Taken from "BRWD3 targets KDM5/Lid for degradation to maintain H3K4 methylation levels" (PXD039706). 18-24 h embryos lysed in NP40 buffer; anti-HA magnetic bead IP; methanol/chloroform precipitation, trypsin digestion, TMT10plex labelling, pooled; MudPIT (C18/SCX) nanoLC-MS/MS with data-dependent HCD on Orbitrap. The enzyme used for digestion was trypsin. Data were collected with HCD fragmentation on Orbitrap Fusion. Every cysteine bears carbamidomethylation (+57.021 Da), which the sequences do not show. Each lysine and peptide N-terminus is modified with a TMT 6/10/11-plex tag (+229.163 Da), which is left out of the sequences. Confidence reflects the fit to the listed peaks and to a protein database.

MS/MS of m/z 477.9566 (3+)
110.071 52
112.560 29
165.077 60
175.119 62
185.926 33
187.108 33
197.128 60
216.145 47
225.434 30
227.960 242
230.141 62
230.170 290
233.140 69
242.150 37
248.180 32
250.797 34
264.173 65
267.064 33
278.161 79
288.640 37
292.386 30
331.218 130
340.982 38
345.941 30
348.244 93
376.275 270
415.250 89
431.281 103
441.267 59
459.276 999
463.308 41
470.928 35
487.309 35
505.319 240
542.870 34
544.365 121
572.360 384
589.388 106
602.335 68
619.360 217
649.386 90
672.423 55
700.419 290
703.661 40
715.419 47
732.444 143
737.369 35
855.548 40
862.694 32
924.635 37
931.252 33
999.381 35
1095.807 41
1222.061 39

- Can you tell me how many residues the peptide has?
  The peptide has 8 residues.

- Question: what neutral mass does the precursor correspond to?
  That works out to 1430.848 Da: (m/z − 1.00728) × 3.

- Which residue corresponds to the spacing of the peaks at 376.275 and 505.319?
  Subtraction gives 129.044, which matches the residue mass of glutamate (E) (129.043).

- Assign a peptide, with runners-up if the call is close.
  TQLQLNEK (confidence 0.99)

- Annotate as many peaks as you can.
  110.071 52 ?
112.560 29 ?
165.077 60 ?
175.119 62 ?
185.926 33 ?
187.108 33 ?
197.128 60 ?
216.145 47 ?
225.434 30 ?
227.960 242 ?
230.141 62 ?
230.170 290 cleaved tag
233.140 69 ?
242.150 37 int QL
248.180 32 ?
250.797 34 ?
264.173 65 ?
267.064 33 ?
278.161 79 ?
288.640 37 ?
292.386 30 ?
331.218 130 b1
340.982 38 ?
345.941 30 ?
348.244 93 ?
376.275 270 y1
415.250 89 ?
431.281 103 a2
441.267 59 b2-H2O
459.276 999 b2
463.308 41 ?
470.928 35 ?
487.309 35 y2-H2O
505.319 240 y2
542.870 34 ?
544.365 121 a3
572.360 384 b3
589.388 106 ?
602.335 68 y3-NH3
619.360 217 y3
649.386 90 ?
672.423 55 a4
700.419 290 b4
703.661 40 ?
715.419 47 y4-NH3
732.444 143 y4
737.369 35 ?
855.548 40 ?
862.694 32 ?
924.635 37 ?
931.252 33 ?
999.381 35 ?
1095.807 41 ?
1222.061 39 ?